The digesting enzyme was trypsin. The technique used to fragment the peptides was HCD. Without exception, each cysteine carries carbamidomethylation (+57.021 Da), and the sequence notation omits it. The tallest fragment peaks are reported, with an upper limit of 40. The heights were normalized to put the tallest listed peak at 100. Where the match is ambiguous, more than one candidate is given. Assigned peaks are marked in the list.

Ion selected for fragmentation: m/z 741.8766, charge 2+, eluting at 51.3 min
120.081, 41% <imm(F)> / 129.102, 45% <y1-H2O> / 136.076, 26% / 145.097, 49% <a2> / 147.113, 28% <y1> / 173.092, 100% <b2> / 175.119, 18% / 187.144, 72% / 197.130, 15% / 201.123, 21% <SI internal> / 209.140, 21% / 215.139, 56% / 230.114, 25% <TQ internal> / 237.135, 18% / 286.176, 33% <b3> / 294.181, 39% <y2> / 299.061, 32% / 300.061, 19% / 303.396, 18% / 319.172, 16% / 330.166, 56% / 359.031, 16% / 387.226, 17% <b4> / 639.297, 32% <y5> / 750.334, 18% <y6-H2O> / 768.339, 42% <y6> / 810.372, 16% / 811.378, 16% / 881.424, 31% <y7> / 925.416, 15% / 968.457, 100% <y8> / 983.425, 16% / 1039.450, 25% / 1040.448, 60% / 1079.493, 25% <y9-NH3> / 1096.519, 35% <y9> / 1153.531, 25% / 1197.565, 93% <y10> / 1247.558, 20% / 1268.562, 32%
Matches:
1. TAITQSIETEDFK - good
Modifications: none | Molecular formula: C64H103N15O25 | Error: +9.2 ppm | Matched intensity: 56% | Bonds covered: 9 of 12 | Neutral mass: 1481.739 Da | Order not fixed by the main ion series: T1-A2, T9-D11
Another precursor seems to contribute: TLDLGGDSAAFDSGR/2 at m/z 741.35, with y1 175.119, b2 215.139, y3 319.172, b3 330.166, y8 810.372, y11 1039.450